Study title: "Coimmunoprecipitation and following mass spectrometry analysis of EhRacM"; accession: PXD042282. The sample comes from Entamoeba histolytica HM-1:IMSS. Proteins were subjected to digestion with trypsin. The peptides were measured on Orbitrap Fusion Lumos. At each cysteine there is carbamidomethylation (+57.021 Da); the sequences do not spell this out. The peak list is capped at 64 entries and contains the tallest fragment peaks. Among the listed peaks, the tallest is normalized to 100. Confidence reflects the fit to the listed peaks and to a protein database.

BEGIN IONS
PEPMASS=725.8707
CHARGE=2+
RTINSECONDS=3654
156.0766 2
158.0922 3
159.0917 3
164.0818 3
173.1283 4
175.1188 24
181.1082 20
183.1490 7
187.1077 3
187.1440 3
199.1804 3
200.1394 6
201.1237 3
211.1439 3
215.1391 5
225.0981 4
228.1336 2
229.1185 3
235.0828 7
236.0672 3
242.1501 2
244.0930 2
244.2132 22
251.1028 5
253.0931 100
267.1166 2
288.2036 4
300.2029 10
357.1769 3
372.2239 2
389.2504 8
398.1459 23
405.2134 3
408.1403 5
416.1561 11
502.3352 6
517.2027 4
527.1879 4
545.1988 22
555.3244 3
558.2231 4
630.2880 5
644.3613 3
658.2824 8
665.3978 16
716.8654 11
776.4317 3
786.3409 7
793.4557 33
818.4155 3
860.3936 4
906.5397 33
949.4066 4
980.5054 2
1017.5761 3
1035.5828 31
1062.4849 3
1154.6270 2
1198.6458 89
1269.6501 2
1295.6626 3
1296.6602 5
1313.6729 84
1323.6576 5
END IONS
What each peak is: 158.0922 (y1-NH3), 175.1188 (y1), 187.1440 (IT-CO internal), 215.1391 (IT internal), 225.0981 (a2), 235.0828 (b2-H2O), 242.1501 (IQ internal), 253.0931 (b2), 288.2036 (y2), 372.2239 (y3-NH3), 389.2504 (y3), 398.1459 (b3-H2O), 405.2134 (IQY internal), 408.1403 (DYE internal), 416.1561 (b3), 502.3352 (y4), 517.2027 (a4), 527.1879 (b4-H2O), 545.1988 (b4), 630.2880 (a5), 658.2824 (b5), 665.3978 (y5), 716.8654 (p-H2O^2), 776.4317 (y6-NH3), 786.3409 (b6), 793.4557 (y6), 906.5397 (y7), 949.4066 (b7), 1017.5761 (y8-H2O), 1035.5828 (y8), 1062.4849 (b8), 1198.6458 (y9), 1295.6626 (y10-H2O), 1296.6602 (y10-H2O 13C), 1313.6729 (y10)
Shortlist:
1. HDYEIQYITLR - near certain
Mods: none | Explained intensity: 81% | Bond coverage: 10 of 10 | From protein: Adaptor protein (AP) family protein (EHI_013040, B1N2V8) | Location: 293-303 | Protein's organism: Entamoeba histolytica